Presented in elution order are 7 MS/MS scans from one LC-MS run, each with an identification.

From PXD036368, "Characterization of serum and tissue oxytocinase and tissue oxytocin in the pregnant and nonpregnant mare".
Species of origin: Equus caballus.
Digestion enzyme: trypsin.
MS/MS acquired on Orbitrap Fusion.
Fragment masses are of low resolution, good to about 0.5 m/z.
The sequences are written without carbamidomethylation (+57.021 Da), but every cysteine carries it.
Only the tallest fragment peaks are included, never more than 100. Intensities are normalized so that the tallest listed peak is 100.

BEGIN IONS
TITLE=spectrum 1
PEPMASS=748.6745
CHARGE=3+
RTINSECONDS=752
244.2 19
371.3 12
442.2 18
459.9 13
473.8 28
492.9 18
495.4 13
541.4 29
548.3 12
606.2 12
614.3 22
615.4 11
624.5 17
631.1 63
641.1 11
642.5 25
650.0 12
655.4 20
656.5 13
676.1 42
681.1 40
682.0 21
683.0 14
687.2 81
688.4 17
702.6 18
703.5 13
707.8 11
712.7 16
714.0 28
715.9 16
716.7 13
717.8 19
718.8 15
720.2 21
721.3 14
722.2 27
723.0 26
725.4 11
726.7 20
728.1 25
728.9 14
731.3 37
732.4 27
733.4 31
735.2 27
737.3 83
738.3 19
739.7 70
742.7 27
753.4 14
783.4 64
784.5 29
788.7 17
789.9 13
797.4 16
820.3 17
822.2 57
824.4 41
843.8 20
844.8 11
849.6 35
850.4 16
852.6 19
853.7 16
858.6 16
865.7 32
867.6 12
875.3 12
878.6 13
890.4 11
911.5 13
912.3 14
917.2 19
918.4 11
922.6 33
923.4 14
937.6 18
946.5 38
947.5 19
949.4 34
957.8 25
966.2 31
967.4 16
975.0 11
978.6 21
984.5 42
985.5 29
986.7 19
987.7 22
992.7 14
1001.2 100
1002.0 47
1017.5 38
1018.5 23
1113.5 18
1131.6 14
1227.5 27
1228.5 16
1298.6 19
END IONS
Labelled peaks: 244.2 y2 +PK, 495.4 y4 +NH, 624.5 y5 +E, 753.4 y6 +E, 824.4 y7 +A, 984.5 y8 +C, 492.9 y8(2+), 1113.5 y9 +E, 1227.5 y10 +N, 614.3 y10(2+), 1298.6 y11 +A, 650.0 y11(2+), 731.3 y12(2+) +Y, 852.6 y14(2+) +NQ, 937.6 y16(2+) +AV, 371.3 b3 +RVD, 442.2 b4 +A, 541.4 b5 +V, 655.4 b6 +N, 783.4 b7 +Q, 946.5 b8 +Y, 473.8 b8(2+), 1017.5 b9 +A, 1131.6 b10 +N, 631.1 b11(2+) +E, 875.3 b15(2+), 1001.2 b17(2+) +NH, 742.7 parent-H2O(3+), 784.5 b7 isotope, 947.5 b8 isotope, 985.5 y8 isotope, 1018.5 b9 isotope, 1228.5 y10 isotope
First choice: RVDAVNQYANECAEENHPK, probability 0.99
Molecular formula: C92H142N30O34S | Monoisotopic mass: 2243.0025 Da | Order not shown by the fragments: R1-D3, N16-H17, P18-K19

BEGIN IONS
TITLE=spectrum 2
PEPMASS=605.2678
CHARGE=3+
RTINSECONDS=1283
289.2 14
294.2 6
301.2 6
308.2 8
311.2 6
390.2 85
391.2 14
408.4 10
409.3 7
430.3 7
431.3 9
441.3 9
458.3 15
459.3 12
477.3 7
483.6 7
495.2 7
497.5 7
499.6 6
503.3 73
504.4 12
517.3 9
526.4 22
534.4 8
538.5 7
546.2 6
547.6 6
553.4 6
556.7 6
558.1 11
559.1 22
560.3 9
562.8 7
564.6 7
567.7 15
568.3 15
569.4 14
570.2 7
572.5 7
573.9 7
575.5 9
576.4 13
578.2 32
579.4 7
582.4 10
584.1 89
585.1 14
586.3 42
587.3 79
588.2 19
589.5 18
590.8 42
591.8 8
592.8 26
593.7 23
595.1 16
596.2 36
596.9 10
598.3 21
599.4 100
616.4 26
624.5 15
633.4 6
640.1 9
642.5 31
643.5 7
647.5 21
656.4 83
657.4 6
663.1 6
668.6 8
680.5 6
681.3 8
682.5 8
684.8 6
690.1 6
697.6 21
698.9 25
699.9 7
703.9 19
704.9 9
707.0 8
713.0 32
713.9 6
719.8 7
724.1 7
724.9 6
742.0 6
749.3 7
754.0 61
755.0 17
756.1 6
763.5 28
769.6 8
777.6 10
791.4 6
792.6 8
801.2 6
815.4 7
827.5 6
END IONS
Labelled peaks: 289.2 y3 +GGR, 390.2 y4 +T, 503.3 y5 +I, 616.4 y6 +L, 640.1 y11(2+), 697.6 y12(2+) +D, 754.0 y13(2+) +L, 308.2 b2 +CM[+15.9949], 526.4 b8(2+), 656.4 b10(2+) +M[+15.9949]L, 713.0 b11(2+) +I, 590.8 b9-H2O(2+), 763.5 y7 or b12(2+), 391.2 y4 isotope
First choice: CM[+15.9949]LDRDEDM[+15.9949]LITGGR, probability 0.99
Molecular formula: C70H120N22O28S3 | Monoisotopic mass: 1812.7805 Da | Order not shown by the fragments: C1-M2, R5-D8, G13-R15

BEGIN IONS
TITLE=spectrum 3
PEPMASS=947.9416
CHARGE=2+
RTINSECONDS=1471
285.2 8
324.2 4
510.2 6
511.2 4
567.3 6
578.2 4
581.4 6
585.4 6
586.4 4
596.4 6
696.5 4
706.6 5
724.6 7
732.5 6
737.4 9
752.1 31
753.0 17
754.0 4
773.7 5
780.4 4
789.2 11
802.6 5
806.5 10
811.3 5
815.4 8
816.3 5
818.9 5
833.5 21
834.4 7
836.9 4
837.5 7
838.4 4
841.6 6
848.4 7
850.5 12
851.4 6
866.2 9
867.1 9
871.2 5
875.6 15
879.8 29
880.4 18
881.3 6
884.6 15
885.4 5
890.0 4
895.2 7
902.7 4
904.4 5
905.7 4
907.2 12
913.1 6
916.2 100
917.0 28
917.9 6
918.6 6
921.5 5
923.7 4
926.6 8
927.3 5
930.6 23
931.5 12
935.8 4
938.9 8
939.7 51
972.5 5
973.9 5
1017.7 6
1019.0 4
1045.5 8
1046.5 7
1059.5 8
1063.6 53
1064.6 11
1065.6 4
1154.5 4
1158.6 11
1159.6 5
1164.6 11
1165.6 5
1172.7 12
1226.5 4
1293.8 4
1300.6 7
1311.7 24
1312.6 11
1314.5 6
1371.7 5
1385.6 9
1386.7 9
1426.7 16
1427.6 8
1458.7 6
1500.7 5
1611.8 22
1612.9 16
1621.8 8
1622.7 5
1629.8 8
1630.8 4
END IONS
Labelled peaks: 1045.5 y8, 1158.6 y9 +I, 1314.5 y11 +GV, 1385.6 y12 +A, 1500.7 y13 +D, 1629.8 y14 +E, 815.4 y14(2+), 879.8 y15(2+) +K, 510.2 b4, 581.4 b5 +A, 737.4 b7 +GV, 850.5 b8 +I, 1226.5 b11 +CSE, 780.4 y6-H2O, 1611.8 y14-H2O, 806.5 y14-H2O(2+), 833.5 b8-NH3, 752.1 b13-H2O(2+), 938.9 parent-H2O(2+), 834.4 b8-NH3 isotope, 851.4 b8 isotope, 1046.5 y8 isotope, 1159.6 y9 isotope, 1386.7 y12 isotope, 1612.9 y14-H2O isotope, 1630.8 y14 isotope
First choice: HKEDAGVICSEFM[+15.9949]SLR, probability 0.99
Molecular formula: C79H127N23O27S2 | Monoisotopic mass: 1893.8713 Da | Order not shown by the fragments: G6-V7, C9-E11, F12-R16

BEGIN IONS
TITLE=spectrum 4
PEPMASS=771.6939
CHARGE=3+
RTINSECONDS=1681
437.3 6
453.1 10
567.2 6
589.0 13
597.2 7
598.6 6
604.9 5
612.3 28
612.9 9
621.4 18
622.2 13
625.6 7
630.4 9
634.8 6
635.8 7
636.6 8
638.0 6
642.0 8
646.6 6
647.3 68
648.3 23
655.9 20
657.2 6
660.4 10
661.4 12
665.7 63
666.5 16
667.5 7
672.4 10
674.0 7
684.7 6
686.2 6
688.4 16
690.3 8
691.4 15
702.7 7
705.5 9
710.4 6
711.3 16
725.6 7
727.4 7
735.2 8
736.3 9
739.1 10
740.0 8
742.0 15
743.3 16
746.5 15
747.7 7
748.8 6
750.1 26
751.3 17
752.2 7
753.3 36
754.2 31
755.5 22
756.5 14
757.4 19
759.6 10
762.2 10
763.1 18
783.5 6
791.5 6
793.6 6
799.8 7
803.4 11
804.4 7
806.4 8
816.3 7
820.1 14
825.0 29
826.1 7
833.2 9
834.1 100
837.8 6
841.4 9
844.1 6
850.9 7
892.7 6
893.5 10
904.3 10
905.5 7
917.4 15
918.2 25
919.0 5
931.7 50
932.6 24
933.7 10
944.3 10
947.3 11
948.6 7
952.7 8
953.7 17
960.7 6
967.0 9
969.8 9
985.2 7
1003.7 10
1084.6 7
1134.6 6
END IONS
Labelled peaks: 647.3 y5, 746.5 y6 +V, 803.4 y7 +G, 904.3 y8 +T, 688.4 b6, 655.9 b11(2+), 705.5 b12(2+) +V, 834.1 b15(2+) +TGV, 947.3 b17(2+) +PE, 648.3 y5 isotope, 747.7 y6 isotope, 804.4 y7 isotope, 905.5 y8 isotope
First choice: NACVDKFTTLCVTGVPENCK, probability 0.90
Molecular formula: C96H157N27O33S3 | Monoisotopic mass: 2312.0599 Da | Order not shown by the fragments: N1-K6, F7-C11, P16-E17, N18-K20

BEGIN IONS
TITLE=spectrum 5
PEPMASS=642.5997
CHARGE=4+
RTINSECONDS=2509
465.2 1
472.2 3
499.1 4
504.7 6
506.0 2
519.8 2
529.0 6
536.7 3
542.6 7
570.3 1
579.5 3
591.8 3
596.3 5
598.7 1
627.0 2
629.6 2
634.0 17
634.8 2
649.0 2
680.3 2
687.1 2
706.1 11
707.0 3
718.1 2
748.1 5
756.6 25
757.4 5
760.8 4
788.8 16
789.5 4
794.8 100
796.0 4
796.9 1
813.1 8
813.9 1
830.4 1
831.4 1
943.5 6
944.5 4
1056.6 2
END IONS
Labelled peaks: 706.1 y12(2+), 756.6 y13(2+) +T, 813.1 y14(2+) +I, 794.8 y21(3+), 943.5 b9, 472.2 b9(2+), 529.0 b10(2+) +I, 579.5 b11(2+) +T, 687.1 b13(2+) +NT, 788.8 y21-H2O(3+) or y21-NH3(3+), 944.5 b9 isotope
First choice: SVTELKGDIITNTM[+15.9949]TLGDIVFKR, probability 0.90
Molecular formula: C112H191N29O37S | Monoisotopic mass: 2566.3676 Da | Order not shown by the fragments: S1-V2, T3-I9, N12-T13, M14-R23

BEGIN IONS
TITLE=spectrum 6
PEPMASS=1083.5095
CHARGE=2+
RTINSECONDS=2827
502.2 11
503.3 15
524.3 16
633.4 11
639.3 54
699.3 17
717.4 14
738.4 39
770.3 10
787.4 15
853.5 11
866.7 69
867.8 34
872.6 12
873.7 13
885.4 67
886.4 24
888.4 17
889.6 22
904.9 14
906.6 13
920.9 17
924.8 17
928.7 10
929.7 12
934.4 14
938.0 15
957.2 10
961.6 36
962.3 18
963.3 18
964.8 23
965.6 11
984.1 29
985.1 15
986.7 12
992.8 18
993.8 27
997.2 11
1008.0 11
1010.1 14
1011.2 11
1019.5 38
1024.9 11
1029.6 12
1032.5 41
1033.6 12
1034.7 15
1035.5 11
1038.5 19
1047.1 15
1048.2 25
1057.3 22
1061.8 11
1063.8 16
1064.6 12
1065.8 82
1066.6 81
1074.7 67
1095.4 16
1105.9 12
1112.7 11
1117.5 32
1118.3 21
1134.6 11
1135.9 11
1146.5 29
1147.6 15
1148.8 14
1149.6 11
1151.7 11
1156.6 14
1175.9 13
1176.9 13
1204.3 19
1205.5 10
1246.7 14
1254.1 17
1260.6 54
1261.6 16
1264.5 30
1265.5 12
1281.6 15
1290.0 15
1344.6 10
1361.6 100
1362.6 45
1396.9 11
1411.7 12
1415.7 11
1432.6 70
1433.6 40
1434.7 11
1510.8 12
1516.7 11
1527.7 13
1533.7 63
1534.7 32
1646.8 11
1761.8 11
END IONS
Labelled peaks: 524.3 y4, 639.3 y5 +D, 738.4 y6 +V, 885.4 y7 +F, 1032.5 y8 +F, 1146.5 y9 +N, 1260.6 y10 +N, 1361.6 y11 +T, 1432.6 y12 +A, 1533.7 y13 +T, 1646.8 y14 +L, 1761.8 y15 +D, 938.0 y16(2+) +L, 1019.5 y17(2+) +Y, 633.4 b5, 906.6 b8 +TAT, 1134.6 b10 +NN, 1281.6 b11 +F, 1527.7 b13 +FV, 1344.6 y11-NH3, 1516.7 y13-NH3, 502.2 b4-H2O, 503.3 b4-NH3, 787.4 b7-H2O, 888.4 b8-H2O, 1264.5 b11-NH3, 1411.7 b12-NH3, 1510.8 b13-NH3, 1074.7 parent-H2O(2+), 886.4 y7 isotope, 1033.6 y8 isotope, 1147.6 y9 isotope, 1261.6 y10 isotope, 1265.5 b11-NH3 isotope, 1362.6 y11 isotope, 1433.6 y12 isotope, 1534.7 y13 isotope
First choice: QYLDLTATNNFFVDDYAR, probability 0.99
Molecular formula: C98H140N24O32 | Monoisotopic mass: 2165.0065 Da | Order not shown by the fragments: D15-R18

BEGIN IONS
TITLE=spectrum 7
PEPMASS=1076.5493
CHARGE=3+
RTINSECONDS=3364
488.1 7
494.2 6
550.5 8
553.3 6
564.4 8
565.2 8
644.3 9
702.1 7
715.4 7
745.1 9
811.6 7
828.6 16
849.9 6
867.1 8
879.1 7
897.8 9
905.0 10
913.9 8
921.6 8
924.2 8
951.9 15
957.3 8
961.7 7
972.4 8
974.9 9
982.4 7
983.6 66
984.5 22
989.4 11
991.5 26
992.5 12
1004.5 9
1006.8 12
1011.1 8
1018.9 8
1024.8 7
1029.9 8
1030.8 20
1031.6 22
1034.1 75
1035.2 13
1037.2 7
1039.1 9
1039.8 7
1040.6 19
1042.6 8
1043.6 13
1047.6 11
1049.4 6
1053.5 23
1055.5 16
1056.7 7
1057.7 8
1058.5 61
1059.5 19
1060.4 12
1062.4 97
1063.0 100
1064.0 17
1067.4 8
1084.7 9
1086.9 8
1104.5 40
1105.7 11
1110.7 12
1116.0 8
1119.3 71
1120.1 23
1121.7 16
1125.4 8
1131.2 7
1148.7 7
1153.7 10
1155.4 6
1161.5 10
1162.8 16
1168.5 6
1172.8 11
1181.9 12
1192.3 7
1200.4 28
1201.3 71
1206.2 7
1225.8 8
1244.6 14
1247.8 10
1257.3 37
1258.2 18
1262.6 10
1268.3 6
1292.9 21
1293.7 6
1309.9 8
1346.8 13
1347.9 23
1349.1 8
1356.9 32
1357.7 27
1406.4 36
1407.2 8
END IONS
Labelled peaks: 983.6 y18(2+), 1034.1 y19(2+) +T, 1062.4 y20(2+) +G, 1119.3 y21(2+) +L, 1257.3 y23(2+) +LY, 1292.9 y24(2+) +A, 1356.9 y25(2+) +Q, 905.0 y25(3+), 1406.4 y26(2+) +V, 644.3 b6, 715.4 b7 +A, 828.6 b8 +L, 991.5 b9 +Y, 1104.5 b10 +L, 1161.5 b11 +G, 1262.6 b12 +T, 897.8 b17(2+), 1131.2 b22(2+), 1244.6 b12-H2O, 992.5 b9 isotope, 1105.7 b10 isotope
First choice: FVGIVQALYLGTPASFEAAVEPFKPDADM[+15.9949]K, probability 0.90
Molecular formula: C150H227N33O44S | Monoisotopic mass: 3226.6260 Da | Order not shown by the fragments: F1-I4, P13-E17, A18-P22, F23-K30